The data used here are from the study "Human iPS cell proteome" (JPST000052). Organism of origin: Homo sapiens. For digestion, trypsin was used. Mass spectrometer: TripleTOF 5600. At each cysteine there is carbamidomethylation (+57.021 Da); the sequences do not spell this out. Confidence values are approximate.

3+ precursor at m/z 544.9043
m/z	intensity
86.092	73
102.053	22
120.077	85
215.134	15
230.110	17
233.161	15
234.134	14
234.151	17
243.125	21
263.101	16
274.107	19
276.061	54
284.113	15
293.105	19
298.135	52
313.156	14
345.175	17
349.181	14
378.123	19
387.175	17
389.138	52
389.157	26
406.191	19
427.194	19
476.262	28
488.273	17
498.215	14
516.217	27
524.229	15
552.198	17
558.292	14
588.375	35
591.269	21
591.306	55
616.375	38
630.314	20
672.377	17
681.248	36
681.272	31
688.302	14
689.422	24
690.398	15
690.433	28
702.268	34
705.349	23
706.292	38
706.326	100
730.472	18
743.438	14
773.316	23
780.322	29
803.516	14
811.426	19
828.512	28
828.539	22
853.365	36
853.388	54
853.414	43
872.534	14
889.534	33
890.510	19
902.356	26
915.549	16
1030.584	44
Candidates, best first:
1) DCLYEVFDDLESK: 99%
Modified residues: only the fixed ones
Formula: C71H105N15O27S
Monoisotopic mass: 1631.7025 Da
Mass error: -7.0 ppm
Cleavages seen: 7 of 12
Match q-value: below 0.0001
Taxon: Homo sapiens
Order not shown by the fragments: D1-C2, Y4-E5, L10-K13
Fragment assignments:
86.092	73	unknown
102.053	22	immonium E
120.077	85	unknown
215.134	15	unknown
230.110	17	unknown
233.161	15	unknown
234.134	14	unknown
234.151	17	unknown
243.125	21	unknown
263.101	16	unknown
274.107	19	unknown
276.061	54	b2
284.113	15	unknown
293.105	19	unknown
298.135	52	unknown
313.156	14	unknown
345.175	17	y3-H2O
349.181	14	unknown
378.123	19	unknown
387.175	17	unknown
389.138	52	unknown
389.157	26	b3
406.191	19	unknown
427.194	19	y7^2
476.262	28	y4
488.273	17	unknown
498.215	14	unknown
516.217	27	unknown
524.229	15	unknown
552.198	17	unknown
558.292	14	unknown
588.375	35	unknown
591.269	21	unknown
591.306	55	y5
616.375	38	unknown
630.314	20	unknown
672.377	17	unknown
681.248	36	b5
681.272	31	unknown
688.302	14	y6-H2O
689.422	24	unknown
690.398	15	unknown
690.433	28	unknown
702.268	34	unknown
705.349	23	unknown
706.292	38	unknown
706.326	100	y6
730.472	18	unknown
743.438	14	unknown
773.316	23	unknown
780.322	29	b6
803.516	14	unknown
811.426	19	unknown
828.512	28	unknown
828.539	22	unknown
853.365	36	unknown
853.388	54	y7
853.414	43	unknown
872.534	14	unknown
889.534	33	unknown
890.510	19	unknown
902.356	26	unknown
915.549	16	unknown
1030.584	44	unknown